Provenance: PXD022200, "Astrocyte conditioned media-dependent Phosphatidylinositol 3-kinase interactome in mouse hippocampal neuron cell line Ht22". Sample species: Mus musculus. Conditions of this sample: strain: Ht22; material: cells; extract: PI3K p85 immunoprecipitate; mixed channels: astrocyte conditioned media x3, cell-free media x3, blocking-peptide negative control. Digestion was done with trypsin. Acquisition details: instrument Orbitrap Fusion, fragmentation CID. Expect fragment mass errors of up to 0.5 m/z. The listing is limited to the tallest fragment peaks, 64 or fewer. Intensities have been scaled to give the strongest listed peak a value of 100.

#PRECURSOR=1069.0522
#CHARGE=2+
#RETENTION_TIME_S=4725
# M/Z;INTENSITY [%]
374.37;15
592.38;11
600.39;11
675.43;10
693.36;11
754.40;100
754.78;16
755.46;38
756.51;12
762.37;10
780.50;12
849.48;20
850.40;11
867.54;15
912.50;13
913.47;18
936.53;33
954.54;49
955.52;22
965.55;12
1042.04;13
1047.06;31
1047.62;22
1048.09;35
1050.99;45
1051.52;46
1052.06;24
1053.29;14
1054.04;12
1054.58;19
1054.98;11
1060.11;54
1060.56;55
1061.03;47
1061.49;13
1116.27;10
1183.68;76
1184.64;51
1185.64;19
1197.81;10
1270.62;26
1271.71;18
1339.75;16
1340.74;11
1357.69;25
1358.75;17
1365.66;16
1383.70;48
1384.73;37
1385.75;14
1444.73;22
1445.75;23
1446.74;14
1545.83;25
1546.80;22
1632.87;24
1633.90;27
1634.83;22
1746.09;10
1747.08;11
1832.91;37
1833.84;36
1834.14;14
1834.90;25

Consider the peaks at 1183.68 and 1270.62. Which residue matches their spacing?
Here the gap is 86.94, a match for serine (S) with its residue mass of 87.03.

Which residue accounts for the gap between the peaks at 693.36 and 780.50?
The residue matching the gap of 87.14 is serine (S), residue mass 87.03.

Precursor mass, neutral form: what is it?
In daltons, 2136.090, from (m/z − 1.00728) × 2.

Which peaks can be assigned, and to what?
600.39 -> y6, 754.40 -> y8 +PG, 912.50 -> y10 +GT, 1183.68 -> y13 +PSS, 1270.62 -> y14 +S, 1357.69 -> y15 +S, 1444.73 -> y16 +S, 1545.83 -> y17 +T, 1632.87 -> y18 +S, 592.38 -> b3 +[+304.2054]-SLS, 693.36 -> b4 +T, 780.50 -> b5 +S, 867.54 -> b6 +S, 954.54 -> b7 +S, 1051.52 -> b8 +P, 1383.70 -> b12, 1339.75 -> y15-18, 675.43 -> b4-18, 762.37 -> b5-18, 849.48 -> b6-18, 936.53 -> b7-18, 1365.66 -> b12-18, 1060.11 -> p-18(2+), 850.40 -> b6-18 iso1, 955.52 -> b7 iso1, 1184.64 -> y13 iso1, 1271.71 -> y14 iso1, 1340.74 -> y15-18 iso1, 1358.75 -> y15 iso1, 1384.73 -> b12 iso1, 1445.75 -> y16 iso1, 1546.80 -> y17 iso1, 1633.90 -> y18 iso1

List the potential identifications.
[+304.2054]-SLSTSSSPSSGTPGPSGLAR
How sure: 99%

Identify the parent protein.
Myocardin-related transcription factor A (Mrtfa, Q8K4J6), residues 349 to 368.